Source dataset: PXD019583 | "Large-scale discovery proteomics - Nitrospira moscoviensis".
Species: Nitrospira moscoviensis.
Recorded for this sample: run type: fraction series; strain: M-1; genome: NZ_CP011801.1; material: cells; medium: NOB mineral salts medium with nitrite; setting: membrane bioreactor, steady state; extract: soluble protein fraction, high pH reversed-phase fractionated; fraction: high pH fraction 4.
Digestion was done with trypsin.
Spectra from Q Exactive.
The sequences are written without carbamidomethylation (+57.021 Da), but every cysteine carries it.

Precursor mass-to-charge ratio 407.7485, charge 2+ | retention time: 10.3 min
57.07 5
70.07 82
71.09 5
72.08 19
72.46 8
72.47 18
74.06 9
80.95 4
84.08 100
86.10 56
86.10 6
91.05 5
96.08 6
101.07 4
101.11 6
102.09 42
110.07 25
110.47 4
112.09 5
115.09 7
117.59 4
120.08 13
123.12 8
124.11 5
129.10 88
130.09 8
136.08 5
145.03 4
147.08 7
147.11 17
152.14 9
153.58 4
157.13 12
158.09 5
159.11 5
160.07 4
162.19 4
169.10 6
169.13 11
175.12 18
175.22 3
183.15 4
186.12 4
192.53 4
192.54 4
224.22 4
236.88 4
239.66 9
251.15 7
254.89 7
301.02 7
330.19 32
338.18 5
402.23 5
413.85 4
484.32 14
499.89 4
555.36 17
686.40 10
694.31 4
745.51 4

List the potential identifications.
KMAPVIR
Match confidence: strong, 95%
Close rivals: none found

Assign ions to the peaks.
imm P 70.07; imm V 72.08; imm K-NH3 84.08; imm L/I 86.10; a1 101.11; imm R-NH3 112.09; y1-NH3 158.09; y1 175.12; y4 484.32; y5 555.36; y6 686.40